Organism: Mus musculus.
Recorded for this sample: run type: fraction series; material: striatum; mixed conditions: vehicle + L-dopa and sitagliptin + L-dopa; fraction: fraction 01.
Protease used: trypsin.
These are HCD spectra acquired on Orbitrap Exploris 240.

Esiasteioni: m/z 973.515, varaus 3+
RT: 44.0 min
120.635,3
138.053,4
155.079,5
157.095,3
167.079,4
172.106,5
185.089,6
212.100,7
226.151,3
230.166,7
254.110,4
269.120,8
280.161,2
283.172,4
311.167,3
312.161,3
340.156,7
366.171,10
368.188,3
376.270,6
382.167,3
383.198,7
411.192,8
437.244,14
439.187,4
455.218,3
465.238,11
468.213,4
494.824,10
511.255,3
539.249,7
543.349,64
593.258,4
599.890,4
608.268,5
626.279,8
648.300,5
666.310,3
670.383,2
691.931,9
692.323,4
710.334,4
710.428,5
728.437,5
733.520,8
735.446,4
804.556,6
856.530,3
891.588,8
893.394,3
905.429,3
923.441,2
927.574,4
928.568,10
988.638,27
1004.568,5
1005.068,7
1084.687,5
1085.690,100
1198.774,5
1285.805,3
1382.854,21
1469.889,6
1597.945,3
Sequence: TGSPGGPGVGGSPGGGAAGASPSLPPSAK[+229.1629]K[+229.1629]
Estimated confidence: 90%
Modifications: a TMT 6/10/11-plex tag on K29 and a TMT 6/10/11-plex tag on K30
Explained intensity: 77%
Backbone bonds with an ion: 13 of 29
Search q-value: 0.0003
Species: Mus musculus
Measured neutral mass: 2917.523 Da
Residues the ladder does not order: T1-V9, G10-S12, P13-A18, G19-A20
Identified fragments:
- 155.079: internal-PG
- 157.095: internal-GV
- 167.079: internal-SP-H2O
- 185.089: internal-SP
- 212.100: internal-PGG
- 230.166: whole tag
- 269.120: internal-GGPG
- 311.167: internal-GPGV
- 340.156: internal-PGGGA
- 366.171: internal-PGGPG
- 368.188: internal-PGVGG
- 376.270: y1
- 382.167: b5-H2O
- 411.192: internal-PGGGAA
- 439.187: b6-H2O
- 455.218: internal-PGVGGS
- 465.238: internal-PGGPGV
- 494.824: y5²⁺
- 543.349: y6²⁺
- 593.258: b8-H2O
- 599.890: y7²⁺
- 691.931: y9²⁺
- 692.323: b9-H2O
- 710.334: b9
- 710.428: internal-PPSAK[+229.1629]
- 733.520: y2
- 735.446: y10²⁺
- 804.556: y3
- 891.588: y4
- 893.394: b12-H2O
- 988.638: y5
- 1004.568: y18²⁺
- 1005.068: y18²⁺ 13C
- 1085.690: y6
- 1198.774: y7
- 1285.805: y8
- 1382.854: y9
- 1469.889: y10
- 1597.945: y12